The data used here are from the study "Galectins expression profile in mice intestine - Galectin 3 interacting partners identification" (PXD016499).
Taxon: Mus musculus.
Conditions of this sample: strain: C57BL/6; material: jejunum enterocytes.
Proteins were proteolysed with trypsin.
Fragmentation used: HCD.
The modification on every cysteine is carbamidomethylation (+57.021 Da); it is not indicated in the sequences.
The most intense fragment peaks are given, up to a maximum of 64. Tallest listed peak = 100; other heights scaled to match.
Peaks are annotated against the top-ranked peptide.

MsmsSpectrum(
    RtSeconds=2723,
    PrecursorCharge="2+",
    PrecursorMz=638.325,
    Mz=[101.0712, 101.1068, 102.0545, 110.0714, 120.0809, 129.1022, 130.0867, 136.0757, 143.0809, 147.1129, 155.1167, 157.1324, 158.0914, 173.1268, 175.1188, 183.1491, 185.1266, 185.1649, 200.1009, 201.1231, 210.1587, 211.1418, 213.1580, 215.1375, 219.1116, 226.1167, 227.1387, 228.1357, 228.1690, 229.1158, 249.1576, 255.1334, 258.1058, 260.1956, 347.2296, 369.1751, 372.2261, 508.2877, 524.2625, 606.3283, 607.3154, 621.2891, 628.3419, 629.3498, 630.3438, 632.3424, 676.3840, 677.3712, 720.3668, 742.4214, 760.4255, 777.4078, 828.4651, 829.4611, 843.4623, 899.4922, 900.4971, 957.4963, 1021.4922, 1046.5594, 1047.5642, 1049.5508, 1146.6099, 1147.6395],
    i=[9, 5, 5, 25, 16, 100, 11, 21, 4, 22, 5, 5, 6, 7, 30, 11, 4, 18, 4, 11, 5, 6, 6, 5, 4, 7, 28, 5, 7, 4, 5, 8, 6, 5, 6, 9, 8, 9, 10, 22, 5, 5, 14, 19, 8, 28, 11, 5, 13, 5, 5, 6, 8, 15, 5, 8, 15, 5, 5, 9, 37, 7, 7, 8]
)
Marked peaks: 147.1129 = y1+ +K; 260.1956 = y2+ +L; 347.2296 = y3+ +S; 632.3424 = y6+ +PGM; 760.4255 = y7+ +K; 255.1334 = b2+ +(+26)-DL; 369.1751 = b3+ +N; 129.1022 = y1-H2O+; 130.0867 = y1-NH3+; 742.4214 = y7-H2O+; 227.1387 = a2+; 606.3283 = prec-CH4SO++; 101.1068 = imm(K)
Best hit: (+26)-DLNM(ox)KPGMSLK, strong, 85%
PTMs: an acetaldehyde adduct on the N-terminus and oxidation on M4
Share of listed intensity explained: 34%
Bond coverage: 7 of 10
Precursor neutral mass: 1274.635 Da